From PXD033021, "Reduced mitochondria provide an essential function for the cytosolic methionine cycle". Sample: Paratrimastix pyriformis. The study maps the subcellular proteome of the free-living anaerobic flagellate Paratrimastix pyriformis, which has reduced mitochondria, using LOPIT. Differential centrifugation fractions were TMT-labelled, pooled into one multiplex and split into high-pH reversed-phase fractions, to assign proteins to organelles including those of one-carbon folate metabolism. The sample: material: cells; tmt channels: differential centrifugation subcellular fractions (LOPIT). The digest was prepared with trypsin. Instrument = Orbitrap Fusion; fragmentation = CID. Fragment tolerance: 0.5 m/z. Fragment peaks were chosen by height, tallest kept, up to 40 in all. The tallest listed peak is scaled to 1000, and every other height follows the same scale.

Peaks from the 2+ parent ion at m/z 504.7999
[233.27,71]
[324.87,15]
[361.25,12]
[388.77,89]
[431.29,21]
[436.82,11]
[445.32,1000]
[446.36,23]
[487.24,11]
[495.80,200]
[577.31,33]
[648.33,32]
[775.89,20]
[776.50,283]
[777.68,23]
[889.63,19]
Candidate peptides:
  [TMT6plex]-SLFAQIT: 99%
Mods: a TMT 6/10/11-plex tag on the N-terminus; Molecular formula: C44[13C]4H78N9[15N]O13; Monoisotopic mass: 1007.5854 Da; Precursor mass error: -0.2 ppm; Bonds covered: 4 of 6; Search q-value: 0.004; Taxon: Paratrimastix pyriformis; Specificity: one end was not made by the enzyme; Residues whose order the peaks leave open: S1-F3
Annotation: 776.50 b5, 495.80 precursor-18(2+), 233.27 y2, 577.31 b3, 648.33 b4, 777.68 b5 M+1, 889.63 b6, 361.25 y3